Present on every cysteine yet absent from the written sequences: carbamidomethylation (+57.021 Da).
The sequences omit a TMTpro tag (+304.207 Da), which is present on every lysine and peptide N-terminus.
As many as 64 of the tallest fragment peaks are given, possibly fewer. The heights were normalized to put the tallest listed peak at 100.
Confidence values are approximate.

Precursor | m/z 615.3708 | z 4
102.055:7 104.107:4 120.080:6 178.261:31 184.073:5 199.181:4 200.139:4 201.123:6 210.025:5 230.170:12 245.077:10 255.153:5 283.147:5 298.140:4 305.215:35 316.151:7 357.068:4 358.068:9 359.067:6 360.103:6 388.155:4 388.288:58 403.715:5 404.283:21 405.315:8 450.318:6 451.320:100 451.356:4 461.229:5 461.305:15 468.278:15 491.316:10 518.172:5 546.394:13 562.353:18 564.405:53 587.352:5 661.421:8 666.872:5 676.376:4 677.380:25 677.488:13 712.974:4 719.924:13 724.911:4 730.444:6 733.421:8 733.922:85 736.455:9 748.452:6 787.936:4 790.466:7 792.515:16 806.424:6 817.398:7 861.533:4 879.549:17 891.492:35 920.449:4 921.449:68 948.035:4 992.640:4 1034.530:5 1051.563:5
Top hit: VSADEDLKLSDLLK [near certain, 99%]
Calculated monoisotopic mass: 2457.4512 Da | Error: +1.2 ppm | Explained intensity: 67% | Backbone bonds with an ion: 13 of 13 | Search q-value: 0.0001 | From protein: Sorting nexin-6 (Snx6, Q6P8X1) | Position in protein: 284-297 | Neutral mass: 2457.454 Da | Residues whose order the peaks leave open: none
Peak labels:
102.055 7 imm E
104.107 4 none
120.080 6 none
178.261 31 none
184.073 5 none
199.181 4 none
200.139 4 none
201.123 6 int(LS)
210.025 5 none
230.170 12 none
245.077 10 int(DE)
255.153 5 none
283.147 5 none
298.140 4 int(LSD-H2O)
305.215 35 cleaved tag
316.151 7 int(LSD)
357.068 4 none
358.068 9 none
359.067 6 none
360.103 6 int(DED)
388.155 4 none
388.288 58 none
403.715 5 none
404.283 21 b1
405.315 8 none
450.318 6 none
451.320 100 y1
451.356 4 none
461.229 5 none
461.305 15 none
468.278 15 none
491.316 10 b2
518.172 5 none
546.394 13 y2-H2O
562.353 18 b3
564.405 53 y2
587.352 5 none
661.421 8 int(DLK)
666.872 5 none
676.376 4 none
677.380 25 b4
677.488 13 y3
712.974 4 y7²⁺
719.924 13 none
724.911 4 b8-H2O²⁺
730.444 6 none
733.421 8 none
733.922 85 b8²⁺
736.455 9 none
748.452 6 int(KLSD)
787.936 4 none
790.466 7 b9²⁺
792.515 16 y4
806.424 6 b5
817.398 7 none
861.533 4 y5-H2O
879.549 17 y5
891.492 35 b11²⁺
920.449 4 none
921.449 68 b6
948.035 4 b12²⁺
992.640 4 y6
1034.530 5 b7
1051.563 5 none

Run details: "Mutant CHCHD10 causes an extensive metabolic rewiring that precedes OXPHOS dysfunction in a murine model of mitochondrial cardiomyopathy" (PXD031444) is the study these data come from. Species: Mus musculus. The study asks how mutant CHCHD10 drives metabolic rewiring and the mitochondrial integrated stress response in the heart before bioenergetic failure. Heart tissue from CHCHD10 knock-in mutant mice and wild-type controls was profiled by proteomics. Recorded for this sample: material: heart. Proteins were proteolysed with trypsin. MS instrument: Orbitrap Fusion Lumos | fragmentation: HCD.